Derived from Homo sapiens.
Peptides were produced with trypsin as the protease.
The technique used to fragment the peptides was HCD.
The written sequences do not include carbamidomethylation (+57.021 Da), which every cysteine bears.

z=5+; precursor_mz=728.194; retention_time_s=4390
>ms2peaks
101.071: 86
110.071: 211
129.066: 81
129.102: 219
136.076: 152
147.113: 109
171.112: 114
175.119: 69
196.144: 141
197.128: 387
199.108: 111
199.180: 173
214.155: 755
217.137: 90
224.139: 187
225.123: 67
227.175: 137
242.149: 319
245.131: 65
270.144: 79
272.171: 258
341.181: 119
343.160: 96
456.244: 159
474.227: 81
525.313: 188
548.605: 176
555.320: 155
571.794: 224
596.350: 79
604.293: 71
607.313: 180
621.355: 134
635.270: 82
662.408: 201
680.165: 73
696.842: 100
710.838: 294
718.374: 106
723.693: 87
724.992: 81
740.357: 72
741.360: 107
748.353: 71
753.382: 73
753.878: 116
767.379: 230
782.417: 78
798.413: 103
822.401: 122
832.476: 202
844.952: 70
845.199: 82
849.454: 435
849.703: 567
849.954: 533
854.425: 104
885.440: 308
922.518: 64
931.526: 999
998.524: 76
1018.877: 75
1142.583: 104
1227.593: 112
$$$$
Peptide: QLPTAAPDKTEVTGDHIPTPQDLPQRKPSLVASK as its M+1 isotope (prob. 60%)
Measured neutral mass: 3635.934 Da (M+1 peak)
Fragment annotation: {"y1": 147.11, "y12²⁺": 662.41, "y15²⁺": 832.48, "y15³⁺": 555.32, "y17²⁺": 931.53, "y17³⁺": 621.36, "y28³⁺": 1018.88, "b2": 242.15, "y1-H2O": 129.10, "y17-H2O²⁺": 922.52, "b2-H2O": 224.14, "b2-NH3": 225.12, "b15-H2O²⁺": 753.88, "b16-H2O²⁺": 822.40, "a1": 101.07, "a2": 214.16, "int(PTA)": 270.14, "int(PDK)": 341.18, "imm. H": 110.07}